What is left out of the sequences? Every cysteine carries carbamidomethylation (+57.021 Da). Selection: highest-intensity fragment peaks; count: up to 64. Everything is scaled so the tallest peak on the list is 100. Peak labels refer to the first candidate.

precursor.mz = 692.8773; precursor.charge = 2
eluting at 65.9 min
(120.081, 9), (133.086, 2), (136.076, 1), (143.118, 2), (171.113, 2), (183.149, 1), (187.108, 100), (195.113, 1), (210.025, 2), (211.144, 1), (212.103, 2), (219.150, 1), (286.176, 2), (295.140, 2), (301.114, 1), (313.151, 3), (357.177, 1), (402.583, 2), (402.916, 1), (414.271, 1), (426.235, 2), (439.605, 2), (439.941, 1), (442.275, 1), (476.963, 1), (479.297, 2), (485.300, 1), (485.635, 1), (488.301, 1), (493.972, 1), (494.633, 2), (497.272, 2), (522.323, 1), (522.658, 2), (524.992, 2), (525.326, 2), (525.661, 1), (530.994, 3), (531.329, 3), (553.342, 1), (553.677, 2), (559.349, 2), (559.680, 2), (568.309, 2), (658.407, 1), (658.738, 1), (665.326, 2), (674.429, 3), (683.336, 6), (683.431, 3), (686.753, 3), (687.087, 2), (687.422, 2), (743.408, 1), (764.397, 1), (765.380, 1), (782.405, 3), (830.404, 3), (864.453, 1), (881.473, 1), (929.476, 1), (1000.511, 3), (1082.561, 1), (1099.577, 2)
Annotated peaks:
187.11  y2 +PA
286.18  y3 +V
171.11  b2 +GI
743.41  b7
1000.51  b10 +AAD
1099.58  b11 +V
1082.56  b11-NH3
143.12  a2
212.10  internal-PN
295.14  internal-PNT-H2O
313.15  internal-PNT
357.18  internal-AADV
426.24  internal-PNTL
497.27  internal-PNTLA
568.31  internal-PNTLAA
120.08  imm. F
Plausible peptides:
  GIFPNTLAADVVPA - 40%
  something else - 60%
Observed mass: 1383.740 Da

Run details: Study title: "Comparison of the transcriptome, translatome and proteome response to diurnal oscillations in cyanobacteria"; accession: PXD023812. The biological material was derived from Synechocystis sp. PCC 6803 substr. GT-I. The study asks why oscillating transcription under day-night cycles does not translate into oscillating protein levels in cyanobacteria. Synechocystis sp. PCC 6803 was grown in a turbidostat photobioreactor under an artificial sinusoidal day-night light regime and sampled at five diurnal time points in duplicate. The runs are the shotgun proteomics layer of a transcriptome, translatome and proteome comparison. Conditions of this sample: strain: PCC 6803 substrain GT-I; material: cells; medium: BG-11; setting: turbidostat photobioreactor, artificial day-night light regime, 7% CO2. Enzymatic digestion was performed using trypsin. Note that the data were acquired on Q Exactive HF with HCD fragmentation.